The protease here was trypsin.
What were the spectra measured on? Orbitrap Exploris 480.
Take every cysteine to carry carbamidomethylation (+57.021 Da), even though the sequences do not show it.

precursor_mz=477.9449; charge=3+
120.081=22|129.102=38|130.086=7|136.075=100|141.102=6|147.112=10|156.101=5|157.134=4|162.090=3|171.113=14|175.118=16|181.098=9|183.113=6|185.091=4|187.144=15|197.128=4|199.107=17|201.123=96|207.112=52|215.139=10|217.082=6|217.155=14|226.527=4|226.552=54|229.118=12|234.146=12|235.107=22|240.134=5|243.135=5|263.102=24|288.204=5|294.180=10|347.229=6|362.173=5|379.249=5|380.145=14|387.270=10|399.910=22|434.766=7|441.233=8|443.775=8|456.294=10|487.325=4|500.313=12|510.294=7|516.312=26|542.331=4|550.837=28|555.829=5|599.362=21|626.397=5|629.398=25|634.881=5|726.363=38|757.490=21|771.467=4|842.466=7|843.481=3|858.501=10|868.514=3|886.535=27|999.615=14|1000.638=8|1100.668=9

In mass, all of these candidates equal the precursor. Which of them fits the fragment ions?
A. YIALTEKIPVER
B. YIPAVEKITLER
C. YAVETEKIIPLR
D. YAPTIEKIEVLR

Option D, YAPTIEKIEVLR.

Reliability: firm
Peak identities:
Y immonium 136.075
int PT-CO 171.113
y(1) 175.118
int PT-H2O 181.098
int TI-CO 187.144
int TI-H2O 197.128
int PT 199.107
int EV-CO 201.123
a(2) 207.112
int TI 215.139
int EV 229.118
b(2) 235.107
int IE 243.135
y(2) 288.204
y(6)^2+ 379.249
y(3) 387.270
y(10)^3+ 399.910
y(7)-H2O^2+ 434.766
int PTIE 441.233
y(7)^2+ 443.775
y(8)^2+ 500.313
y(4) 516.312
y(9)^2+ 550.837
y(10)^2+ 599.362
y(5) 629.398
y(11)^2+ 634.881
y(6) 757.490
y(7)-H2O 868.514
y(7) 886.535
y(8) 999.615
y(9) 1100.668